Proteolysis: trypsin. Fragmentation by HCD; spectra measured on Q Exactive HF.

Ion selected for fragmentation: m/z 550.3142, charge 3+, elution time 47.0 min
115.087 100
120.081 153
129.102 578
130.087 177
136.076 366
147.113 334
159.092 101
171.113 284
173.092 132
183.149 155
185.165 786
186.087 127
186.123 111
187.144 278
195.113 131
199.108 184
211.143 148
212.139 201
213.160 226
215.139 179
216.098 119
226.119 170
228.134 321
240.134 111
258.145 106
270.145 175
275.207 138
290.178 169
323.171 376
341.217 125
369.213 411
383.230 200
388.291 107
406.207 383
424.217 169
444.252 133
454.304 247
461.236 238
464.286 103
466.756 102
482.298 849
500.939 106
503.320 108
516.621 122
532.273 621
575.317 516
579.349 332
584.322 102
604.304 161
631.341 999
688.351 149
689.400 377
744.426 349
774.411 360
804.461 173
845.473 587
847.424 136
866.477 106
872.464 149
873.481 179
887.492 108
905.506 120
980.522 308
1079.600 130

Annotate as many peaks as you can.
m/z 147.113: y_1 +K
m/z 461.236: y_4 +NAE
m/z 532.273: y_5 +A
m/z 631.341: y_6 +V
m/z 744.426: y_7 +L
m/z 845.473: y_8 +T
m/z 584.322: y_11 2+ +PPQ
m/z 211.143: b_2 +LP
m/z 383.230: b_4 +TA
m/z 482.298: b_5 +V
m/z 579.349: b_6 +P
m/z 804.461: b_8 +PQ
m/z 905.506: b_9 +T
m/z 129.102: y_1-H2O
m/z 130.087: y_1-NH3
m/z 258.145: y_2-H2O
m/z 575.317: y_11-H2O 2+
m/z 464.286: b_5-H2O
m/z 887.492: b_9-H2O
m/z 183.149: a_2
m/z 454.304: a_5
m/z 270.145: PTA internal
m/z 323.171: PPQ internal
m/z 369.213: PTAV internal
m/z 424.217: PPQT internal

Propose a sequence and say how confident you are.
LPTAVPPQTLVANAEK
Reliability: 99%

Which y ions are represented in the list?
y1, y4, y5, y6, y7, y8 and y11.